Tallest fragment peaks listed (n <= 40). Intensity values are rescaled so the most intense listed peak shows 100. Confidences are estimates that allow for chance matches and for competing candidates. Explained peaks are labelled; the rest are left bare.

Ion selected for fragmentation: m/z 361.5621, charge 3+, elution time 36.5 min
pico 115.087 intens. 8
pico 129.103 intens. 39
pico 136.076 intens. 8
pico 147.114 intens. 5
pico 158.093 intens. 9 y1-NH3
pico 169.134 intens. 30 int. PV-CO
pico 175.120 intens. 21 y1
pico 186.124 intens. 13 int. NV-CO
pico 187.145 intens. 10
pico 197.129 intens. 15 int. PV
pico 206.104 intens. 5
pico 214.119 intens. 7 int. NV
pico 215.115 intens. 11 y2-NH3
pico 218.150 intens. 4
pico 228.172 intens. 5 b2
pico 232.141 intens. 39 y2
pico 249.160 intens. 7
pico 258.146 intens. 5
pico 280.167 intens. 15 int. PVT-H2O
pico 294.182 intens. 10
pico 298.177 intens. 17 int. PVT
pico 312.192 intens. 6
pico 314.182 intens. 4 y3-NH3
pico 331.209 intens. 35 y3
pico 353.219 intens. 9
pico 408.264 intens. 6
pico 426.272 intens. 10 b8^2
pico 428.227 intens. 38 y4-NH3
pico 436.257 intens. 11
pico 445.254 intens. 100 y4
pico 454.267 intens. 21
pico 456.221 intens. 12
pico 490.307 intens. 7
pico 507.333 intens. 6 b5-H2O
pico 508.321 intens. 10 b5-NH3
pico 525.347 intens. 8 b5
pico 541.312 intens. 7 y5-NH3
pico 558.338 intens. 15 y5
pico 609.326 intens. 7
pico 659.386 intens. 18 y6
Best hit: VKPVTINVGR (high)
Modified residues: none
Precursor error: +3.4 ppm
Intensity explained: 71%
Backbone bonds with an ion: 7 of 9
Protein match: Probable ATP-dependent RNA helicase DDX41 (DDX41, Q9UJV9)
Position in protein: 391-400
Observed mass: 1081.664 Da
Stretches of unproven order: V1-K2, P3-V4

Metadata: The analysed material came from Homo sapiens. The technique used to fragment the peptides was HCD.